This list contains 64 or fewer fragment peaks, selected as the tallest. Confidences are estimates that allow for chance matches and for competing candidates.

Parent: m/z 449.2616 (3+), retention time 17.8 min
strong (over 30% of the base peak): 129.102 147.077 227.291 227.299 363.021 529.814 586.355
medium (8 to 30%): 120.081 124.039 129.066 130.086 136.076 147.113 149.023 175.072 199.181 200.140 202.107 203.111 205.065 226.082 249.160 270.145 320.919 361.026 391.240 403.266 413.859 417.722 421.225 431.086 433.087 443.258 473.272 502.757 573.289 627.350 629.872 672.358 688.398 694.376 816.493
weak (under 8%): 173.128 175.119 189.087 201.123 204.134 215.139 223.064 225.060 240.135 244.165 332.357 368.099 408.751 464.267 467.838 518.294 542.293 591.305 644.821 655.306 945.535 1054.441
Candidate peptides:
1. SSLLEKGLDGAKK: 99%
Mods: none
Chemical formula: C58H104N16O20
Calculated mass: 1344.7613 Da
Explained intensity: 38%
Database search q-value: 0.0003
Protein: Dermcidin (DCD, P81605)
Protein positions: 63-75
Protein's organism: Homo sapiens
Observed mass: 1344.763 Da
Peak identities:
129.102,y1-H2O
130.086,y1-NH3
147.077,a2
147.113,y1
175.072,b2
270.145,b3-H2O
391.240,y11 3+
403.266,y4
408.751,y8 2+
443.258,precursor-H2O 3+
464.267,y9-H2O 2+
473.272,y9 2+
518.294,y5
529.814,y10 2+
586.355,y11 2+
629.872,y12 2+
688.398,y7
816.493,y8
945.535,y9

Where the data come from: Sampled organism(s): Homo sapiens. Protease: trypsin. MS/MS on Orbitrap Exploris 480, fragmentation by HCD.